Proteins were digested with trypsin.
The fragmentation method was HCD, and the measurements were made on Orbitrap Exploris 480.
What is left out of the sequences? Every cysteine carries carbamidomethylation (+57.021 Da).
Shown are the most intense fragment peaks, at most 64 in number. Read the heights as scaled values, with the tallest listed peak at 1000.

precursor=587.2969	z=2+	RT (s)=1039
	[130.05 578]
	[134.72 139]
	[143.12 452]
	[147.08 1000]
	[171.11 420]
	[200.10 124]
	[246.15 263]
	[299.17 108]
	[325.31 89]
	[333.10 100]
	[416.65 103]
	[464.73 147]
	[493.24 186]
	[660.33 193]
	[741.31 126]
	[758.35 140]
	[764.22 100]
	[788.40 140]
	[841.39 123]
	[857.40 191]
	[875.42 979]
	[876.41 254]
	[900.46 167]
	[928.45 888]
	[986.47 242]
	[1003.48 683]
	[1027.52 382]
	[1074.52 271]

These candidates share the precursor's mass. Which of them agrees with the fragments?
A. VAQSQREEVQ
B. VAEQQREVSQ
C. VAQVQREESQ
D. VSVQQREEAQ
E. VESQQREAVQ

Option A.

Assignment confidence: secure, 99%
Fragment ions: 147.08 -> y_1 +Q, 246.15 -> y_2 +V, 660.33 -> y_5 +REE, 788.40 -> y_6 +Q, 875.42 -> y_7 +S, 1003.48 -> y_8 +Q, 1074.52 -> y_9 +A, 171.11 -> b_2 +VA, 299.17 -> b_3 +Q, 928.45 -> b_8, 464.73 -> b_8++, 1027.52 -> b_9 +V, 130.05 -> y_1-NH3, 857.40 -> y_7-H2O, 986.47 -> y_8-NH3, 493.24 -> y_8-H2O++, 143.12 -> a_2, 200.10 -> int AQ